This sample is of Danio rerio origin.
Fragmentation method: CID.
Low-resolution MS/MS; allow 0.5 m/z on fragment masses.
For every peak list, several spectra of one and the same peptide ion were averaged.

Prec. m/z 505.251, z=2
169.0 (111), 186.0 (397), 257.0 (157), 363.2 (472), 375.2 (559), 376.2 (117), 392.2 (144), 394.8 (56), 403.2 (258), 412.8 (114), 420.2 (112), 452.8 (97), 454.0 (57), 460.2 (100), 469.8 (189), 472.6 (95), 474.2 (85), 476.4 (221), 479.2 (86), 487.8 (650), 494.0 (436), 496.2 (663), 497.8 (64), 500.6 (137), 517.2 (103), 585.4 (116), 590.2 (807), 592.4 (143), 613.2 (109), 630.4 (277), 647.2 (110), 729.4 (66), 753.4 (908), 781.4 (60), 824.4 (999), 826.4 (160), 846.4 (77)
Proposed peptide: ANAYNISEK [99%]
Formula: C43H68N12O16
Theoretical neutral mass: 1008.4876 Da
Intensity explained: 66%
Bonds covered: 6 of 8
Peak annotations: 824.4 = y7, 753.4 = y6, 590.2 = y5, 496.2 = precursor-H2O++, 363.2 = y3, 186.0 = b2, 630.4 = b6-NH3, 403.2 = b4-NH3, 476.4 = y4, 469.8 = y8++, 257.0 = b3, 392.2 = a4, 412.8 = y7++, 420.2 = b4, 169.0 = b2-NH3, 647.2 = b6, 517.2 = b5-NH3, 846.4 = b8-NH3